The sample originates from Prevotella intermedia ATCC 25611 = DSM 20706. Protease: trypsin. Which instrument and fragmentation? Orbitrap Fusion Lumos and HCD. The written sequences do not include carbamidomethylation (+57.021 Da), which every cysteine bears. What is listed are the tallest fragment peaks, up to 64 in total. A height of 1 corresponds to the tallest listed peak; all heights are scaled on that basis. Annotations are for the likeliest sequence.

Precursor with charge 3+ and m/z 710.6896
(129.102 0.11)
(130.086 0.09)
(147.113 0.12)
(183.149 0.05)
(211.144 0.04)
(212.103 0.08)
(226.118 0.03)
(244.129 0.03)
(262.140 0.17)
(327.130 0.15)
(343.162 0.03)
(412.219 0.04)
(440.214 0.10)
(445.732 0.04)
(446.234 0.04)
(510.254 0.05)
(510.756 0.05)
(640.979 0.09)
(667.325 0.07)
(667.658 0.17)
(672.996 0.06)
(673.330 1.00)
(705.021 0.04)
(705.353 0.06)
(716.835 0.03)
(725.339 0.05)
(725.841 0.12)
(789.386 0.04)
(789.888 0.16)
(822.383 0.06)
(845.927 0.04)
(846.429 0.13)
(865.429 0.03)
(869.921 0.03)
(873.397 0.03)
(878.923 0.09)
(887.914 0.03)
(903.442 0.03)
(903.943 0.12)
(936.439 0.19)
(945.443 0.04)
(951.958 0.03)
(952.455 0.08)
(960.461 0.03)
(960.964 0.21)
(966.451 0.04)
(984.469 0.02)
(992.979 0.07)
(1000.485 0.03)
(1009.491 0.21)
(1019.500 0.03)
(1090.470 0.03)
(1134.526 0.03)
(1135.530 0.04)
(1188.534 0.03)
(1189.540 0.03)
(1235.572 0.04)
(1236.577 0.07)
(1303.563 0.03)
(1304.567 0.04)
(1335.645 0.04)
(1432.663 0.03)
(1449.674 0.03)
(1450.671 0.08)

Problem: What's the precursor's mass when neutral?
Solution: 2129.047 Da, obtained as 3 × (m/z − 1.00728).

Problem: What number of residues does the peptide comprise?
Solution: 18 residues in total.

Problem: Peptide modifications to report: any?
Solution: Negative.

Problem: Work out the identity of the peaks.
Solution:
129.102: y1-H2O
130.086: y1-NH3
147.113: y1
183.149: a2
211.144: b2
244.129: y2-H2O
262.140: y2
327.130: internal PND
343.162: internal NDL
412.219: a4
440.214: b4
445.732: y7^2
446.234: y7^2 M+1
510.254: y8^2
510.756: y8^2 M+1
672.996: y17^3
705.021: parent-NH3^3
705.353: parent-NH3^3 M+1
725.339: y12^2
789.386: y13^2
845.927: y14^2
903.442: y15^2
951.958: y16-NH3^2
960.461: y16^2
1000.485: y17-NH3^2
1019.500: y8
1134.526: y9
1235.572: y10
1449.674: y12

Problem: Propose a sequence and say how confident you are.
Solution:
  IPNDLKDVTDEERETIDK (prob. 99%)